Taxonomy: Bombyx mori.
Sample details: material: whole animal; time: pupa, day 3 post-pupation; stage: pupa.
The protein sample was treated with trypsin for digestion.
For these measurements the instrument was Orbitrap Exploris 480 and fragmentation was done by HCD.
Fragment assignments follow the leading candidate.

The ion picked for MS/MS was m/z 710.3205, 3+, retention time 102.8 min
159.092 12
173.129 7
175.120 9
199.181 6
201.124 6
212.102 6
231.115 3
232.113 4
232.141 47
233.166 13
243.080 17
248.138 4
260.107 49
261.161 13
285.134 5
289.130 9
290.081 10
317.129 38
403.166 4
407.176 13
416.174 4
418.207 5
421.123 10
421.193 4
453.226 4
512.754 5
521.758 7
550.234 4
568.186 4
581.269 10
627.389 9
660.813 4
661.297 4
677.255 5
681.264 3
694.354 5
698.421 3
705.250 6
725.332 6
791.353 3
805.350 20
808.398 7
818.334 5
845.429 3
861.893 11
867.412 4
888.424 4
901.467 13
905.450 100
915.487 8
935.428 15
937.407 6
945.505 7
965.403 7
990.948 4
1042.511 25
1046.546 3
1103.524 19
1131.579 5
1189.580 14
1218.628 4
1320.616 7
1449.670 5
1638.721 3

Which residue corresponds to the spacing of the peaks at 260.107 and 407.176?
The spacing comes out at 147.069. That corresponds to phenylalanine (F), residue mass 147.068.

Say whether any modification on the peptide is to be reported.
Yes, the peptide bears carbamidomethylation on C5.

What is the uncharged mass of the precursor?
M = (m/z − 1.00728) × 3 = 2127.940 Da.

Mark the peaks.
ion	m/z
y1 +R	175.120
y2 +G	232.141
y4 +AD	418.207
y5 +Y	581.269
y6 +I	694.354
y7 +N	808.398
y8 +P	905.450
y8^2	453.226
y9 +H	1042.511
y9^2	521.758
y10 +F	1189.580
y11 +M	1320.616
y11^2	660.813
y12 +E	1449.670
y12^2	725.332
y13^2 +C[Carbamidomethyl]	805.350
y14^2 +L	861.893
y15^2 +F	935.428
b2 +MQ	260.107
b3 +F	407.176
y8-17	888.424
y9-18^2	512.754
y16-17^2	990.948
b2-17	243.080
a2	232.113
int PN	212.102
int FL-28	233.166
int FL	261.161
int FH	285.134
int C[Carbamidomethyl]E	290.081
int LC[Carbamidomethyl]E	403.166
int MFH	416.174
int C[Carbamidomethyl]EM	421.123
int FLC[Carbamidomethyl]	421.193
int FLC[Carbamidomethyl]E	550.234

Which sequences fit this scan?
* MQFLC[Carbamidomethyl]EMFHPNIYADGR | near certain, 99%